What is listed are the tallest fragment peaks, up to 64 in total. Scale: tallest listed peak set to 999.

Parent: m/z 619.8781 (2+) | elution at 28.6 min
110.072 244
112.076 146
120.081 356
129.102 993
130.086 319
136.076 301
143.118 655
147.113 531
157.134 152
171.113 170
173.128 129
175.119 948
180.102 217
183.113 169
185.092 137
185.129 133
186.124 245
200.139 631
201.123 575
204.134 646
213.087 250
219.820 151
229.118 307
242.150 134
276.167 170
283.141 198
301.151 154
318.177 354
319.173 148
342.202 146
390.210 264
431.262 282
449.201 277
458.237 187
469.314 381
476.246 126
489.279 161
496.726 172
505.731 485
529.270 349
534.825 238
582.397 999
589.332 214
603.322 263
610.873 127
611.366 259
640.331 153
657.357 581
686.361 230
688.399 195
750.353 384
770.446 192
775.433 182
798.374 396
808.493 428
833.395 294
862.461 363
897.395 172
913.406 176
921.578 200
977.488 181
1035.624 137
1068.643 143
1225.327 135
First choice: AVGK(me)VIPELNGK
Assignment confidence: 75%
Also possible: none close
Measured neutral mass: 1237.742 Da
Assignments: [(147.11, "y1"), (204.13, "y2"), (318.18, "y3"), (431.26, "y4"), (657.36, "y6"), (770.45, "y7"), (1068.64, "y10"), (534.83, "y10^2+"), (171.11, "b2"), (469.31, "b5"), (582.40, "b6"), (808.49, "b8"), (921.58, "b9"), (1035.62, "b10"), (129.10, "y1-H2O"), (130.09, "y1-NH3"), (186.12, "y2-H2O"), (301.15, "y3-NH3"), (640.33, "y6-NH3"), (143.12, "a2"), (200.14, "a3"), (610.87, "parent-H2O^2+"), (611.37, "parent-NH3^2+")]

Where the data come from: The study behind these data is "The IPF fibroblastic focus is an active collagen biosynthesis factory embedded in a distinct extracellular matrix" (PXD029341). The analysed material came from Homo sapiens. Conditions of this sample: material: lung tissue, laser capture microdissected; clinical group: non-fibrotic control. Enzyme used for proteolysis: trypsin. For these measurements the instrument was Q Exactive HF and fragmentation was done by HCD.